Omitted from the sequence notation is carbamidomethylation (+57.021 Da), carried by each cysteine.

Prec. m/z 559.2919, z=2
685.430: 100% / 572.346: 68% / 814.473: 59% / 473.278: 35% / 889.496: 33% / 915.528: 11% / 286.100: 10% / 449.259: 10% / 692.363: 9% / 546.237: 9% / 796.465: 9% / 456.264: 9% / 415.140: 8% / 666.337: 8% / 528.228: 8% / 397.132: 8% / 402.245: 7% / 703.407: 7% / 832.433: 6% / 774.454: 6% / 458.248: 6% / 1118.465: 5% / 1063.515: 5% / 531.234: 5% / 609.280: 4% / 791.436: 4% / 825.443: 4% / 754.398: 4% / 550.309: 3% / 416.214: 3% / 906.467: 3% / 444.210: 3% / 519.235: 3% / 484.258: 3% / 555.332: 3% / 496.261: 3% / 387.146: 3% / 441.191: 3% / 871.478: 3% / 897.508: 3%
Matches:
1. DSTELVANLR	very high
Theoretical neutral mass: 1116.5775 Da | Error: -7.4 ppm | Intensity explained: 69% | Cleavages seen: 6 of 9 | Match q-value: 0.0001 | Protein: T-complex protein 1 subunit alpha (PDIGIT_LOCUS1737, A0A9W4XKS5) | Location: 468-477 | Taxon: Periconia digitata | Neutral mass: 1116.569 Da | Residues whose order the peaks leave open: D1-S2, N8-R10
What each peak is:
mz,ion
286.100,b_3-H2O+
402.245,y_3+
415.140,b_4-H2O+
449.259,y_8-H2O++
473.278,y_4+
528.228,b_5-H2O+
546.237,b_5+
555.332,y_5-NH3+
572.346,y_5+
685.430,y_6+
796.465,y_7-H2O+
814.473,y_7+
897.508,y_8-H2O+
915.528,y_8+

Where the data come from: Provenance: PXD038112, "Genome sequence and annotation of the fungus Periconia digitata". Taxonomy: Periconia digitata. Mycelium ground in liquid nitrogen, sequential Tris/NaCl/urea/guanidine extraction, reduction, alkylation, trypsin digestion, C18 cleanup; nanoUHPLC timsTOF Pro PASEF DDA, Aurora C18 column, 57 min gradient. Sample details: strain: Y3 (CNCM I-4278); material: mycelium. Proteolysis was carried out with trypsin. The peptides were measured on timsTOF Pro.